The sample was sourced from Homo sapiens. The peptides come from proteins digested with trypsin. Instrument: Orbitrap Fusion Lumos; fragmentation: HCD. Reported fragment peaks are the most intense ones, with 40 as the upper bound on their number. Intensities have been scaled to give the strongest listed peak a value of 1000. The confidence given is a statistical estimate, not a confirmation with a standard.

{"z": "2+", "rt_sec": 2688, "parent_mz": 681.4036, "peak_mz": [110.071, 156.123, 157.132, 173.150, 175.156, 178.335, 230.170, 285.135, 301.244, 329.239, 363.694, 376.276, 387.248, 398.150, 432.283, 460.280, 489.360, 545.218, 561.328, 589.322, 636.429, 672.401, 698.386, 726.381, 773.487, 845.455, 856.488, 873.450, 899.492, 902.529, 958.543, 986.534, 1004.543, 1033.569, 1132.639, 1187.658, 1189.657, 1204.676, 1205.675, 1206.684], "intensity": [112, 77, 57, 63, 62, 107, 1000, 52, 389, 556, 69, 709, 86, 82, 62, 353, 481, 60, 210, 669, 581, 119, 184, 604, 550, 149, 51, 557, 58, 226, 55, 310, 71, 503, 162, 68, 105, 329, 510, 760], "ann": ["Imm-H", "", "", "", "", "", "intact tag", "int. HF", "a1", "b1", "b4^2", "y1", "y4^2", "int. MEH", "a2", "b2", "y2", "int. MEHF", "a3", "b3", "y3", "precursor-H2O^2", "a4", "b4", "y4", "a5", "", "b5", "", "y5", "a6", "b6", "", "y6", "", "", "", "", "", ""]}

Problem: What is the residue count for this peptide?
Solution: Number of residues: 7.

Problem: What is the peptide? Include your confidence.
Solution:
1. (+229.16)-VMEHFIK(+229.16): very high, 99%

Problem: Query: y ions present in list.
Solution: y1, y2, y3, y4, y5 and y6.

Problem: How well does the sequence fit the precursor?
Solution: m/z calculated: 681.4044. Resulting error: -1.2 ppm.

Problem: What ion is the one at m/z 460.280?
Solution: m/z 460.280 = b2; the first 2 residues (VM), charge 1+.